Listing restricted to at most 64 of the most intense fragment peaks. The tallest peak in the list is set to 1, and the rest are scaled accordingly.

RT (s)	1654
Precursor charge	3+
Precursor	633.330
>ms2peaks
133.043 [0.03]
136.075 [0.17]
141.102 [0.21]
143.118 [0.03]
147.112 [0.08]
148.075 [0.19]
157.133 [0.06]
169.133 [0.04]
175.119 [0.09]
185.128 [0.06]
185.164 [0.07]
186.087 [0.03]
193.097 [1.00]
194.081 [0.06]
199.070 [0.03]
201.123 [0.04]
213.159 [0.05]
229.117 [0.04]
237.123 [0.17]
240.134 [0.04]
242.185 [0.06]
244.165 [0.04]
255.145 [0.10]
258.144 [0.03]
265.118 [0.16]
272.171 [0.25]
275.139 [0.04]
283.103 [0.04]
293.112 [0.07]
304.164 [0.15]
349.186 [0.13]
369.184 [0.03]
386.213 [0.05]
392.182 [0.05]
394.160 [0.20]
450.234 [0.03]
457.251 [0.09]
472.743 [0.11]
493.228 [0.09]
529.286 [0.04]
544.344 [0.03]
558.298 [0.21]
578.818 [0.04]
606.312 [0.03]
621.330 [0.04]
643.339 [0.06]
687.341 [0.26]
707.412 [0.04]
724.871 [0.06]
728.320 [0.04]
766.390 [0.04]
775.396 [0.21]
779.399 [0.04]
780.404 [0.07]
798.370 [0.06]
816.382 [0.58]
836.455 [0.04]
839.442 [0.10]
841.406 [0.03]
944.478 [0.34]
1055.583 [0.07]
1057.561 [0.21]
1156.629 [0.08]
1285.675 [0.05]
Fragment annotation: 175.119 (y1 +R), 272.171 (y2 +P), 386.213 (y3 +N), 457.251 (y4 +A), 558.298 (y5 +T), 687.341 (y6 +E), 816.382 (y7 +E), 944.478 (y8 +K), 472.743 (y8++), 1057.561 (y9 +L), 529.286 (y9++), 1156.629 (y10 +V), 578.818 (y10++), 1285.675 (y11 +E), 643.339 (y11++), 724.871 (y12++ +Y), 775.396 (y13++ +T), 839.442 (y14++ +K), 349.186 (b2 +[+57.0215]-YK), 450.234 (b3 +T), 841.406 (b6 +YEV), 606.312 (b9++ +LKE), 255.145 (y2-NH3), 369.184 (y3-NH3), 798.370 (y7-H2O), 766.390 (y13-H2O++), 193.097 (a1), 185.164 (internal VL-CO), 186.087 (internal AN), 201.123 (internal EV-CO), 213.159 (internal VL), 229.117 (internal EV), 237.123 (internal TY-CO), 240.134 (internal KE-H2O), 242.185 (internal LK), 258.144 (internal KE), 265.118 (internal TY), 293.112 (internal YE), 392.182 (internal YEV), 394.160 (internal TYE), 493.228 (internal TYEV), 136.075 (imm Y)
Best match: [+57.0215]-YKTYEVLKEETANPR
P(correct): 0.85
Modifications: carbamidomethylation on the N-terminus
Chemical formula: C84H132N22O28
Bond coverage: 14 of 14
Protein: sulfate adenylyltransferase (PHATRDRAFT_42282, B7GA44)
Organism: Phaeodactylum tricornutum
Residues whose order the peaks leave open: none

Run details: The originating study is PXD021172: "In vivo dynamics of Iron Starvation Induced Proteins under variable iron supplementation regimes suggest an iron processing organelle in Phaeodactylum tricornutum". Species of origin: Phaeodactylum tricornutum. The digest was prepared with trypsin. Instrument = Q Exactive Plus.